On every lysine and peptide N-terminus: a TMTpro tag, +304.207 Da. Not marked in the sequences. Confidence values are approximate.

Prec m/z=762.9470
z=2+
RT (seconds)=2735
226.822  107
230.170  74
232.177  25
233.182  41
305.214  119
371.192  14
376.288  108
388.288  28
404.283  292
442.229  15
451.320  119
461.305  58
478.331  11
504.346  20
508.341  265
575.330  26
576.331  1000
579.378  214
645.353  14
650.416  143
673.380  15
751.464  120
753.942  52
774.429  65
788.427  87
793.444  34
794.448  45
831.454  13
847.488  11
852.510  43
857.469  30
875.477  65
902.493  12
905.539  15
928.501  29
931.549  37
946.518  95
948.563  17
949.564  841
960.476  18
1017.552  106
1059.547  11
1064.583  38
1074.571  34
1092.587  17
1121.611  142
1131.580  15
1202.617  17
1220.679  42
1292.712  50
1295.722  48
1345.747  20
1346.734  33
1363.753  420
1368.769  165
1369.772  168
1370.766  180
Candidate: VGDPTTAAGK
Confidence: 99%
Modifications: only the fixed ones
Elemental formula: C54[13C]14H115N13[15N]4O21
Theoretical neutral mass: 1523.8805 Da
Mass error: -0.7 ppm
Intensity explained: 70%
Bond coverage: 9 of 9
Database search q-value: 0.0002
Residues the ladder does not order: none
Matched peaks: 305.21: whole tag, 371.19: int. PTTA, 376.29: a1, 404.28: b1, 442.23: int. PTTAA, 451.32: y1, 461.31: b2, 508.34: y2, 576.33: b3, 579.38: y3, 650.42: y4, 673.38: b4, 751.46: y5, 753.94: prec-H2O^2, 774.43: b5, 847.49: a6, 852.51: y6, 857.47: b6-H2O, 875.48: b6, 928.50: b7-H2O, 931.55: y7-H2O, 946.52: b7, 949.56: y7, 1017.55: b8, 1064.58: y8, 1074.57: b9, 1121.61: y9

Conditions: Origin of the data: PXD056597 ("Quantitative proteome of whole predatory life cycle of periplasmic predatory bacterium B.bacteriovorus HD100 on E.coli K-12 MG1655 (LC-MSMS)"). Sample: Bdellovibrio bacteriovorus HD100. Sample conditions: strain: HD100 and K-12 MG1655; material: cell pellet; genotype: wild type; medium: Ca/HEPES buffer. The enzyme used for digestion was trypsin. MS used: Orbitrap Fusion Lumos.